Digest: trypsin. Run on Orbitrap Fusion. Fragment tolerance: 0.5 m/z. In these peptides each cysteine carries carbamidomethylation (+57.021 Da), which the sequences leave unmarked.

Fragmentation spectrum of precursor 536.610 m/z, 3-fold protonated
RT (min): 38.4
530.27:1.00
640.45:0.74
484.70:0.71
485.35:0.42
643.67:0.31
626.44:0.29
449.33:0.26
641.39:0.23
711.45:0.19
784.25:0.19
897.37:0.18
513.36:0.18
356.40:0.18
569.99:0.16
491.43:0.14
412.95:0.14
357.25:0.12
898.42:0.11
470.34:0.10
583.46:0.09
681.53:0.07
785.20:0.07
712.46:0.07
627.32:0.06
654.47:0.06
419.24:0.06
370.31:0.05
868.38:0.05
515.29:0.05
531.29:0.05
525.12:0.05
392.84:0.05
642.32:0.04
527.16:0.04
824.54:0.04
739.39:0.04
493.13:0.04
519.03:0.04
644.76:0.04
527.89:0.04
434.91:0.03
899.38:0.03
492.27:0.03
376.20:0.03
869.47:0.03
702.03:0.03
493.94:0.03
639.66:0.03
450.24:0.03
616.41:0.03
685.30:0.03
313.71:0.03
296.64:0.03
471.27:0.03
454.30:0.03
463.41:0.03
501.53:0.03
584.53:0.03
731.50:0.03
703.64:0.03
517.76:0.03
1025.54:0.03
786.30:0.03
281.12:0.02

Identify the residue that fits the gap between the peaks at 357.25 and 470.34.
The gap comes to 113.09. The residue that fits is leucine or isoleucine (L/I), residue mass 113.08.

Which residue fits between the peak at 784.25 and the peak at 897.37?
The residue mass of leucine or isoleucine (L/I) is 113.08, which matches the gap of 113.12.

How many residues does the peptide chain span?
Its length is 14 residues.

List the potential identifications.
DMDCYVLAGIIPLK - 0.99

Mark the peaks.
prec-H2O+++ (530.27); y6+ (640.45); b8++ (484.70); b11++ (626.44); b7++ (449.33); y6+ 13C (641.39); y7+ (711.45); b6+ (784.25); b7+ (897.37); b9++ (513.36); y7++ (356.40); b10++ (569.99); y8++ (412.95); y3+ (357.25); b7+ 13C (898.42); y4+ (470.34); y5+ (583.46); y12++ (681.53); b6+ 13C (785.20); y7+ 13C (712.46); y8+ (824.54); b5+ (685.30); y4+ 13C (471.27); y5+ 13C (584.53); b9+ (1025.54)

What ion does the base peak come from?
The signal at m/z 530.27 is annotated prec-H2O+++: the whole peptide after loss of water.